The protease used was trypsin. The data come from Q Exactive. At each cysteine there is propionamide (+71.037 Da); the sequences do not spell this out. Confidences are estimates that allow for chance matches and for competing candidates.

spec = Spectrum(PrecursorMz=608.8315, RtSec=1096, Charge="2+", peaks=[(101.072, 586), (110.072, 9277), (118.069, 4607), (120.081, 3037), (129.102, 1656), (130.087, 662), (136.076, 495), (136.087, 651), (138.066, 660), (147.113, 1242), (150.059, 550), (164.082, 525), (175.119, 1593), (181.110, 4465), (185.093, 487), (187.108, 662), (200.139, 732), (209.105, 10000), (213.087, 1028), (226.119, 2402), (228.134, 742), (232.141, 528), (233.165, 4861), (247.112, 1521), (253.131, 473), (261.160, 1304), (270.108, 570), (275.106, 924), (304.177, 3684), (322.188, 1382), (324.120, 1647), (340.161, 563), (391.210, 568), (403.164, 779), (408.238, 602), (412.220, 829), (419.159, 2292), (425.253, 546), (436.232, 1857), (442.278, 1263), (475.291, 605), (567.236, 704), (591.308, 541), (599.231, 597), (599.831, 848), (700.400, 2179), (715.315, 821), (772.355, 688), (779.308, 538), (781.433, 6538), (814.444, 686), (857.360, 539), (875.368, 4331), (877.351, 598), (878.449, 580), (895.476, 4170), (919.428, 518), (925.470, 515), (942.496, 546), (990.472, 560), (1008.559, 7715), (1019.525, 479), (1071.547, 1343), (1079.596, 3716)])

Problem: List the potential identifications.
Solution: HALNPNQPIGR
Confidence: 99%

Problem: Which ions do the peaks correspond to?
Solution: 175.119: y1, 232.141: y2, 442.278: y4, 781.433: y7, 895.476: y8, 1008.559: y9, 1079.596: y10, 209.105: b2, 322.188: b3, 436.232: b4, 425.253: y4-NH3, 878.449: y8-NH3, 304.177: b3-H2O, 181.110: a2, 408.238: a4, 599.831: precursor-H2O(2+), 200.139: internal-LN-CO, 226.119: internal-QP, 228.134: internal-LN, 340.161: internal-PNQ, 101.072: imm Q, 110.072: imm H

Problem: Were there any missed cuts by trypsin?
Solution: It has none.

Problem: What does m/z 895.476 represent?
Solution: You are looking at y8 at m/z 895.476, which corresponds to the last 8 residues (NPNQPIGR), charge 1+.

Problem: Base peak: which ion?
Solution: m/z 209.105 is assigned as b2, that is, the first 2 residues (HA), charge 1+.